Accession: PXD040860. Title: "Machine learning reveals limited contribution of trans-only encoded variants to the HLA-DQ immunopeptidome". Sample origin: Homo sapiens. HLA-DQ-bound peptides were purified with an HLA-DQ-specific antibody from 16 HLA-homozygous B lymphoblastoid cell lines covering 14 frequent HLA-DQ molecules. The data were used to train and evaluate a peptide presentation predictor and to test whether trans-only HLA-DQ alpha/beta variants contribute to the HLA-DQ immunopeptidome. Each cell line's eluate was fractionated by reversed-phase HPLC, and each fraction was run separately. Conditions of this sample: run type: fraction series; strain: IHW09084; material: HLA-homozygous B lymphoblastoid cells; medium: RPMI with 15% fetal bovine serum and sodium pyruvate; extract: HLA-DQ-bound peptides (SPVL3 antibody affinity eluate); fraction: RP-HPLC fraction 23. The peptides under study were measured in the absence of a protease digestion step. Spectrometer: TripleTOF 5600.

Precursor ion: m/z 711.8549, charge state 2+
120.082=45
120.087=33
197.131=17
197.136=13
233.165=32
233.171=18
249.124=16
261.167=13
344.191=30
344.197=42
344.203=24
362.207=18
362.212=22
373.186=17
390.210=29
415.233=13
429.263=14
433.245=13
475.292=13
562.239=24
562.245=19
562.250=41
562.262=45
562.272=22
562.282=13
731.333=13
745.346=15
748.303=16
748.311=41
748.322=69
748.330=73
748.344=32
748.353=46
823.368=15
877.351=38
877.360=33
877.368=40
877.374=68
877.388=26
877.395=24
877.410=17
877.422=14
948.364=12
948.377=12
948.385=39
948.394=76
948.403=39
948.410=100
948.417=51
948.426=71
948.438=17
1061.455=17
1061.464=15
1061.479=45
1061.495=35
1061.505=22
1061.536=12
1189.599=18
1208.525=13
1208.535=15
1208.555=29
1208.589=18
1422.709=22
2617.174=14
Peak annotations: 390.210 (y(3) +RSQ), 562.262 (y(5) +GD), 748.344 (y(6) +W), 877.374 (y(7) +E), 948.417 (y(8) +A), 1061.505 (y(9) +L), 1208.555 (y(10) +F), 362.207 (b(3) +LTF), 475.292 (b(4) +L), 1189.599 (b(10)), 373.186 (y(3)-NH3), 197.131 (b(2)-H2O), 344.197 (b(3)-H2O), 1422.709 (precursor), 433.245 (int TFLA), 120.082 (imm. F)
Call: LTFLAEWGDRSQ
Probability correct: 99%
Runners-up: none in contention
Modified residues: none; Chemical formula: C64H95N17O20; Monoisotopic mass: 1421.6939 Da; Precursor error: +0.9 ppm; Bond coverage: 8 of 11; Source protein: Putative divalent cation/proton antiporter TMEM165 (TMEM165, Q9HC07); Species: Homo sapiens